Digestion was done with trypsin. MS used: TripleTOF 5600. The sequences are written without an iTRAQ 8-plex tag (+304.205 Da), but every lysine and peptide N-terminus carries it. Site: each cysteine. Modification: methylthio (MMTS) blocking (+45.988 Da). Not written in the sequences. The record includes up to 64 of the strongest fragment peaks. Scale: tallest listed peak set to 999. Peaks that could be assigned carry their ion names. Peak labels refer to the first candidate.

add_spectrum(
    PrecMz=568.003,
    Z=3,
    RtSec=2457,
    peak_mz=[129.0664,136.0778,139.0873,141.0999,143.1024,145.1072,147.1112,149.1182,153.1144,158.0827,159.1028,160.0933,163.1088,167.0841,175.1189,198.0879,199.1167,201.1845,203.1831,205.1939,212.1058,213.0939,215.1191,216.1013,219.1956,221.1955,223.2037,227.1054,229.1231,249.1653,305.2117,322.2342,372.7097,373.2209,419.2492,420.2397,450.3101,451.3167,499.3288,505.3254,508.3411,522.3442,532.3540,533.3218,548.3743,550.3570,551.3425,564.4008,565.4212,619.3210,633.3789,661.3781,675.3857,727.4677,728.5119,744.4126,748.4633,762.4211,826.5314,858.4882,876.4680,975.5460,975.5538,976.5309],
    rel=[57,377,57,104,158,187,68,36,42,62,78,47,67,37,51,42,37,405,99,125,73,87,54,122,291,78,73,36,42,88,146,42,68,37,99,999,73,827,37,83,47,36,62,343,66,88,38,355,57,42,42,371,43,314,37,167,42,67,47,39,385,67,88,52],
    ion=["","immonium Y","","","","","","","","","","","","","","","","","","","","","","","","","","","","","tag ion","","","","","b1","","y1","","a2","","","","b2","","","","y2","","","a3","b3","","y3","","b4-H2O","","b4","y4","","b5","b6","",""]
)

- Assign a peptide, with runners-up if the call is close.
  DIQTNVYIK
Posterior probability: 0.99